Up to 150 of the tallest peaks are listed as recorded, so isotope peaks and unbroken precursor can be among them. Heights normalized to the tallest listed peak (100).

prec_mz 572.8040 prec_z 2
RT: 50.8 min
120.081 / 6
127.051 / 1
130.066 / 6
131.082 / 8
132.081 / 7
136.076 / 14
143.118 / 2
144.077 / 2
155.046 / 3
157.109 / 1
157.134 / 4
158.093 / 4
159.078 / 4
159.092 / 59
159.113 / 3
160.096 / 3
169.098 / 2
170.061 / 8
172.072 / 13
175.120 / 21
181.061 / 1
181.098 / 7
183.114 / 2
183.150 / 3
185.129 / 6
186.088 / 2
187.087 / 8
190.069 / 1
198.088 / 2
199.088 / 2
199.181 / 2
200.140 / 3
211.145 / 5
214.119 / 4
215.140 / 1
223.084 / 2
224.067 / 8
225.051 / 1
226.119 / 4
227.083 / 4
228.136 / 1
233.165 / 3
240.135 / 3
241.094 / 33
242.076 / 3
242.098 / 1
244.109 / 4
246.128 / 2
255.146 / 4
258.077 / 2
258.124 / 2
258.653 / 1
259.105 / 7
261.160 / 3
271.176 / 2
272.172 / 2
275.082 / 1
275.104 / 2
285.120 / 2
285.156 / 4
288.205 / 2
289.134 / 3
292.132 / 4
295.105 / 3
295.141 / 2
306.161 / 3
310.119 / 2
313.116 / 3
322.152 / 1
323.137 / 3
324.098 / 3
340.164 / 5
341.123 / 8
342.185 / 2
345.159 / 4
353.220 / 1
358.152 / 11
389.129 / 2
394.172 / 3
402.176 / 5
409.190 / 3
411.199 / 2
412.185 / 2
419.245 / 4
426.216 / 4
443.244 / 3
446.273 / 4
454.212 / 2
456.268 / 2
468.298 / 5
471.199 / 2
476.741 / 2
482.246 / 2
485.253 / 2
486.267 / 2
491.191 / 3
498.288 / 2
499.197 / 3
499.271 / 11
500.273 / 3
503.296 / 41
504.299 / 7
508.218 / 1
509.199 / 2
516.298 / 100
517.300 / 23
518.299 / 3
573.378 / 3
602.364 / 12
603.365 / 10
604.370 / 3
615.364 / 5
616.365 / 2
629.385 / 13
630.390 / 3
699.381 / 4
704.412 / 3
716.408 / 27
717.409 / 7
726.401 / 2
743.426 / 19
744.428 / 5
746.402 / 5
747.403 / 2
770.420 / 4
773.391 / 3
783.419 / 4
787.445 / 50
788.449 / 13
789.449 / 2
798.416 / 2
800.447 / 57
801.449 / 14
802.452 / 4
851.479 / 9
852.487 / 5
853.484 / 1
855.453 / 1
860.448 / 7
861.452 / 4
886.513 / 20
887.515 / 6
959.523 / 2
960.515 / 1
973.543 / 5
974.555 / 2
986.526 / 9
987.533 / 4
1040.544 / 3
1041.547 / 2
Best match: NGSVANVGGTLR (90%)
Modified residues: none; Chemical formula: C46H81N17O17; Precursor mass error: -5.4 ppm; Protein: Acyl-coenzyme A thioesterase 1 (ACOT1, Q86TX2); Organism: Homo sapiens; Order not shown by the fragments: N1-G2, G9-T10
Ion assignments: {"787.445": "y8", "503.296": "y5", "241.094": "b3-H2O", "716.408": "y7", "175.120": "y1", "886.513": "y9", "172.072": "b2", "788.449": "y8 M+1", "602.364": "y6", "603.365": "y6 M+1", "717.409": "y7 M+1", "504.299": "y5 M+1", "259.105": "b3", "887.515": "y9 M+1", "340.164": "b4-H2O", "973.543": "y10", "770.420": "y8-NH3", "446.273": "y4", "699.381": "y7-NH3", "285.156": "int(VAN)", "158.093": "y1-NH3", "214.119": "int(VGG)", "155.046": "b2-NH3", "242.076": "b3-NH3", "604.370": "y6 M+2", "486.267": "y5-NH3", "144.077": "a2", "411.199": "b5-H2O", "271.176": "y2-NH3", "288.205": "y2", "789.449": "y8 M+2", "974.555": "y10 M+1", "412.185": "b5-NH3", "242.098": "b3-H2O M+1", "157.109": "y1-H2O"}

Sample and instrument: The sample material stems from Homo sapiens. Fragmented by HCD.